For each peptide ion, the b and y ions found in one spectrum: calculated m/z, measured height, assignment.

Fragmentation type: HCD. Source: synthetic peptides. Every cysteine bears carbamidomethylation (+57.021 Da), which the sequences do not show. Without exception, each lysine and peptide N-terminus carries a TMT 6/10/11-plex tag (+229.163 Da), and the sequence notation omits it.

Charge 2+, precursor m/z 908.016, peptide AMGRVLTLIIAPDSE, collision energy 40
• 148.060 → 16 = y1
• 235.092 → 19 = y2
• 301.207 → 12 = b1
• 350.119 → 4 = y3
• 432.248 → 8 = b2
• 447.172 → 37 = y4
• 479.789 → 26 = b7^2
• 489.269 → 3 = b3
• 518.209 → 10 = y5
• 536.331 → 76 = b8^2
• 592.873 → 100 = b9^2
• 645.370 → 7 = b4
• 649.415 → 36 = b10^2
• 684.934 → 14 = b11^2
• 744.439 → 4 = b5
• 790.973 → 4 = b13^2
• 958.571 → 9 = b7
• 1071.655 → 24 = b8
• 1184.739 → 23 = b9
• 1297.823 → 8 = b10
• 1368.860 → 3 = b11

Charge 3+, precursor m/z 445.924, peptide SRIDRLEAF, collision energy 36
• 166.086 → 100 = y1
• 237.123 → 19 = y2
• 237.155 → 29 = b2^2
• 317.202 → 16 = b1
• 351.211 → 57 = b4^2
• 429.261 → 12 = b5^2
• 550.325 → 12 = b7^2
• 635.351 → 19 = y5
• 701.414 → 10 = b4
• 750.378 → 10 = y6
• 863.462 → 15 = y7

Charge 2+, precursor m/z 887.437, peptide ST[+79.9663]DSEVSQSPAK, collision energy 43
• 317.202 → 31 = b1
• 376.276 → 92 = y1
• 447.313 → 10 = y2
• 498.216 → 3 = b2
• 544.366 → 100 = y3
• 613.243 → 7 = b3
• 631.398 → 44 = y4
• 759.456 → 10 = y5
• 846.488 → 24 = y6
• 945.557 → 7 = y7
• 1161.631 → 9 = y9
• 1276.658 → 3 = y10

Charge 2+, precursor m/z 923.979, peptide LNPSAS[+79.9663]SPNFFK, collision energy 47
• 343.254 → 100 = b1
• 376.276 → 60 = y1
• 457.297 → 95 = b2
• 523.344 → 34 = y2
• 554.350 → 10 = b3
• 641.382 → 18 = b4
• 670.413 → 18 = y3
• 712.419 → 6 = b5
• 784.456 → 6 = y4
• 881.508 → 19 = y5
• 968.540 → 3 = y6

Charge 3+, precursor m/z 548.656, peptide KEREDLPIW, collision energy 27
• 205.097 → 66 = y1
• 318.181 → 3 = y2
• 358.739 → 1 = b2^2
• 415.234 → 7 = y3
• 501.311 → 3 = b4^2
• 528.318 → 9 = y4
• 558.824 → 53 = b5^2
• 615.366 → 27 = b6^2
• 663.893 → 16 = b7^2
• 720.435 → 100 = b8^2

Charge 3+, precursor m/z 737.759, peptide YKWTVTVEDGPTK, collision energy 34
• 287.692 → 8 = y3^2
• 375.749 → 10 = b2^2
• 376.276 → 34 = y1
• 393.234 → 11 = b1
• 468.789 → 12 = b3^2
• 477.323 → 12 = y2
• 519.313 → 40 = b4^2
• 568.847 → 47 = b5^2
• 574.376 → 25 = y3
• 619.371 → 71 = b6^2
• 631.398 → 100 = y4
• 668.905 → 36 = b7^2
• 733.426 → 41 = b8^2
• 746.425 → 37 = y5
• 790.940 → 82 = b9^2
• 819.451 → 22 = b10^2
• 875.467 → 30 = y6
• 910.022 → 6 = y12^2
• 974.536 → 13 = y7
• 1075.583 → 11 = y8
• 1174.652 → 5 = y9

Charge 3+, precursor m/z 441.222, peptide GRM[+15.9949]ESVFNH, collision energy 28
• 156.077 → 81 = y1
• 222.150 → 4 = b2^2
• 270.120 → 6 = y2
• 360.189 → 3 = b4^2
• 403.705 → 3 = b5^2
• 417.188 → 6 = y3
• 453.239 → 12 = b6^2
• 516.257 → 3 = y4
• 526.773 → 22 = b7^2
• 583.795 → 100 = b8^2
• 603.289 → 4 = y5
• 732.331 → 1 = y6
• 905.471 → 1 = b6

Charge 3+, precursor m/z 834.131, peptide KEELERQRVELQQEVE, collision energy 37
• 148.060 → 66 = y1
• 247.129 → 42 = y2
• 294.218 → 11 = b1^2
• 358.739 → 29 = b2^2
• 423.260 → 86 = b3^2
• 479.802 → 23 = b4^2
• 544.324 → 15 = b5^2
• 587.428 → 34 = b1
• 622.374 → 18 = b6^2
• 686.403 → 12 = b7^2
• 707.376 → 37 = y11^2
• 716.471 → 37 = b2
• 764.454 → 18 = b8^2
• 828.439 → 100 = y13^2
• 845.513 → 46 = b3
• 878.510 → 22 = b10^2
• 892.961 → 17 = y14^2
• 935.052 → 14 = b11^2
• 957.482 → 6 = y15^2
• 958.597 → 11 = b4
• 999.081 → 12 = b12^2
• 1087.640 → 17 = b5
• 1127.631 → 17 = b14^2

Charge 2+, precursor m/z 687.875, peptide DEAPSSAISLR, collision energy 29
• 175.119 → 100 = y1
• 288.203 → 10 = y2
• 345.197 → 80 = b1
• 375.235 → 9 = y3
• 474.240 → 91 = b2
• 488.319 → 7 = y4
• 545.277 → 93 = b3
• 559.356 → 5 = y5
• 642.330 → 3 = b4
• 646.388 → 6 = y6
• 729.362 → 8 = b5
• 733.420 → 3 = y7
• 816.394 → 17 = b6
• 830.473 → 64 = y8
• 887.431 → 47 = b7
• 901.510 → 51 = y9
• 1000.515 → 29 = b8
• 1030.553 → 43 = y10
• 1087.547 → 16 = b9
• 1200.631 → 12 = b10